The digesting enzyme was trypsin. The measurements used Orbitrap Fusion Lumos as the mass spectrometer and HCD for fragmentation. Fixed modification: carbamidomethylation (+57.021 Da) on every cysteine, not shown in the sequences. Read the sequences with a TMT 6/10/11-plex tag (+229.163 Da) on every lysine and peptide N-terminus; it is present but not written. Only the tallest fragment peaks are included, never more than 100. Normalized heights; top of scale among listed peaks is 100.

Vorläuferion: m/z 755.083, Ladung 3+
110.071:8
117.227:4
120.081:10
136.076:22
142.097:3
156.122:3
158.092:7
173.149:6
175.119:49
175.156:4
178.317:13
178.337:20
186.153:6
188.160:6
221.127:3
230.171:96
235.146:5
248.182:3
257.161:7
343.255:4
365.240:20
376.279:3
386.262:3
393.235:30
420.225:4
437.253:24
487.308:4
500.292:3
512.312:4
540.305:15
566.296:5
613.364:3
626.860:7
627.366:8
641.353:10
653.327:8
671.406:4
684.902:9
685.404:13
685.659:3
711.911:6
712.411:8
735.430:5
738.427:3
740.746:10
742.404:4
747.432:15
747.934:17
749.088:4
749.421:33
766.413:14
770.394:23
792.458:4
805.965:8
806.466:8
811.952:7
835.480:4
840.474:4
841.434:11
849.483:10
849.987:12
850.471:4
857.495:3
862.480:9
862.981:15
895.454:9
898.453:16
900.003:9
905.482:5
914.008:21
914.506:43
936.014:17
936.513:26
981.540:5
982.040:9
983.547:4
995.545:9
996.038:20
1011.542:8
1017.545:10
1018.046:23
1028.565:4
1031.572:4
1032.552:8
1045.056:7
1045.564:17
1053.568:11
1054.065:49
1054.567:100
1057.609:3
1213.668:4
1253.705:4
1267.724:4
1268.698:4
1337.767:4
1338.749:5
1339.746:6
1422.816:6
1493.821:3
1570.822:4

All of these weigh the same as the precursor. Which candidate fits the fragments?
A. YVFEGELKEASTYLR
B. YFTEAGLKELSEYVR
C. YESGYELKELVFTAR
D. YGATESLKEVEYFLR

Choose B, YFTEAGLKELSEYVR.

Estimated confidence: 99%
Peaks accounted for: 230.171 cleaved tag; 175.119 y1; 914.506 b12(2+)+i; 749.421 b9(2+); 393.235 b1; 936.513 y14(2+)+i; 437.253 y3; 770.394 b4; 136.076 immonium Y; 914.008 b12(2+); 365.240 a1; 996.038 b13(2+)+i; 936.014 y14(2+); 747.934 y11(2+)+i; 898.453 b6; 862.981 y13(2+)+i; 747.432 y11(2+); 540.305 b2; 766.413 y6; 685.404 b8(2+)+i; 849.987 b11(2+)+i; 841.434 b5; 641.353 b3; 849.483 b11(2+); 120.081 immonium F; 684.902 b8(2+); 995.545 b13(2+); 895.454 y7; 862.480 y13(2+); 1011.542 b7; 806.466 b10(2+)+i; 653.327 y5; 712.411 y10(2+)+i; 627.366 y8(2+)+i; 805.965 b10(2+); 811.952 y12(2+); 626.860 y8(2+); 257.161 y2-17; 158.092 y1-17; 711.911 y10(2+); 1422.816 y10; 905.482 b12-17(2+); 566.296 y4; 420.225 y3-17; 840.474 b11-18(2+); 512.312 a2; 742.404 a4; 749.088 p-18(3+); 487.308 internal KE; 983.547 a7; 613.364 a3; 738.427 y11-18(2+)